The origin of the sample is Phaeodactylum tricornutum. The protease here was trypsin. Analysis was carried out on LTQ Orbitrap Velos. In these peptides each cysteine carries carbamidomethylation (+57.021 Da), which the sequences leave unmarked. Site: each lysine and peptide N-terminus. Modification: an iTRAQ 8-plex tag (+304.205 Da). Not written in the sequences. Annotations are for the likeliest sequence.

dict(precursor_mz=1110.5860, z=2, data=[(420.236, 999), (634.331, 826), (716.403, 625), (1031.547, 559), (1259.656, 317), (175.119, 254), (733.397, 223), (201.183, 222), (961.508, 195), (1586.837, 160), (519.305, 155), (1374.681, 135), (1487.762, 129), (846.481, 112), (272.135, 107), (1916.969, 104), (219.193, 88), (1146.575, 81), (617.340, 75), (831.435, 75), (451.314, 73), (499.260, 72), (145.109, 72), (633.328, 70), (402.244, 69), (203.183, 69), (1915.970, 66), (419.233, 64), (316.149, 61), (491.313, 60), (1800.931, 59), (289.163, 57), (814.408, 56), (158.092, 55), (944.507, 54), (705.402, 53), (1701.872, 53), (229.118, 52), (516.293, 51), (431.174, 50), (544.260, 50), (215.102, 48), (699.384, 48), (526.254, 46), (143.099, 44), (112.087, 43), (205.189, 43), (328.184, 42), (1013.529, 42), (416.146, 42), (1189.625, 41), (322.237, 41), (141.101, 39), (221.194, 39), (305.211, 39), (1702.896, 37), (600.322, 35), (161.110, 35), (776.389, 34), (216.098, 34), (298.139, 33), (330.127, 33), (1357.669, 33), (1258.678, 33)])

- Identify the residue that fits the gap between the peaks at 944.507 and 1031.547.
  Gap 87.040: serine (S), residue mass 87.032.

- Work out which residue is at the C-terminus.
  Arginine, R.

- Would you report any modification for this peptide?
  No, none to report.

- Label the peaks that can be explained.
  {"420.236": "b1", "634.331": "b3", "716.403": "y6", "1031.547": "y9", "1259.656": "y11", "175.119": "y1", "733.397": "b4", "961.508": "b6", "1586.837": "y14", "519.305": "b2", "1374.681": "y12", "1487.762": "y13", "846.481": "b5", "272.135": "y2-NH3", "1146.575": "y10", "617.340": "y5", "831.435": "y7", "499.260": "y4-NH3", "402.244": "y3", "316.149": "int. LDS", "491.313": "a2", "1800.931": "y16", "289.163": "y2", "814.408": "y7-NH3", "158.092": "y1-NH3", "944.507": "y8", "705.402": "a4", "1701.872": "y15", "229.118": "int. ID", "516.293": "y4", "431.174": "int. DLDS", "215.102": "int. VD", "699.384": "y6-NH3", "112.087": "imm R-NH3", "328.184": "int. DVI", "1013.529": "y9-H2O", "1189.625": "b8", "305.211": "tag ion", "216.098": "int. TN", "298.139": "int. LDS-H2O", "1357.669": "y12-NH3"}

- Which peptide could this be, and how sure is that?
  DVDVIDLDSIDVTNLNR, very high, 99%

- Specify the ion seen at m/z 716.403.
  m/z: 716.403 | Ion: y6 | Description: the last 6 residues (VTNLNR), charge 1+

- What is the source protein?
  NEDD8-activating enzyme E1 catalytic subunit (PTTT1_LOCUS48279, A0A8J9X9G4), residues 89 to 105.

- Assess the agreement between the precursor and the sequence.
  Error in ppm: -0.6 (calculated m/z 1110.5867).

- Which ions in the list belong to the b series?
  b1, b2, b3, b4, b5, b6 and b8.